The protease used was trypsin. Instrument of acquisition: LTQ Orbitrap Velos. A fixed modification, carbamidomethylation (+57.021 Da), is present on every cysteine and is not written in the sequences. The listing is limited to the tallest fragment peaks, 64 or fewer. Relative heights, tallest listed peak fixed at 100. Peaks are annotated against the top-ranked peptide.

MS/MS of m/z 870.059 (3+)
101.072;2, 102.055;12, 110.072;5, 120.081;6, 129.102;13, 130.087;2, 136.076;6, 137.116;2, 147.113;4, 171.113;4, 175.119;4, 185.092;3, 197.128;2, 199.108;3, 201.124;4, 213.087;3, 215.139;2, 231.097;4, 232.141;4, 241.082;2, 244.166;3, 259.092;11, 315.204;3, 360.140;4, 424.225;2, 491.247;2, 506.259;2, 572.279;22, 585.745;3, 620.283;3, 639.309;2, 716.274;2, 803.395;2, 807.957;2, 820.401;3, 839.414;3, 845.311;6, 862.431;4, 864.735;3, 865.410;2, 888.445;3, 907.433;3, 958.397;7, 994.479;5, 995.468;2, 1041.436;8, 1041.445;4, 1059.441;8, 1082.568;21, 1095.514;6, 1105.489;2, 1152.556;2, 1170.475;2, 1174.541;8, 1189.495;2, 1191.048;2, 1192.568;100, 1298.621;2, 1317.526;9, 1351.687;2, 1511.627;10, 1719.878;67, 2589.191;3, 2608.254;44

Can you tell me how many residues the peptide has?
The peptide is 23 residues long.

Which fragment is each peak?
147.113 -> y1 +K | 491.247 -> y4 +NTE | 620.283 -> y5 +E | 820.401 -> y7 +TV | 907.433 -> y8 +S | 994.479 -> y9 +S | 1095.514 -> y10 +T | 1192.568 -> y11 +P | 716.274 -> b6 | 845.311 -> b7 +E | 958.397 -> b8 +L | 1059.441 -> b9 +T | 1317.526 -> b11 +EE | 129.102 -> y1-18 | 130.087 -> y1-17 | 1174.541 -> y11-18 | 1041.436 -> b9-18 | 1170.475 -> b10-18 | 101.072 -> a1 | 360.140 -> internal TEE | 102.055 -> imm. E

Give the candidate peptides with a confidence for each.
1. QAEEEEELTEEVPTSSTVENTEK (99%)

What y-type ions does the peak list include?
y1, y4, y5, y7, y8, y9, y10 and y11.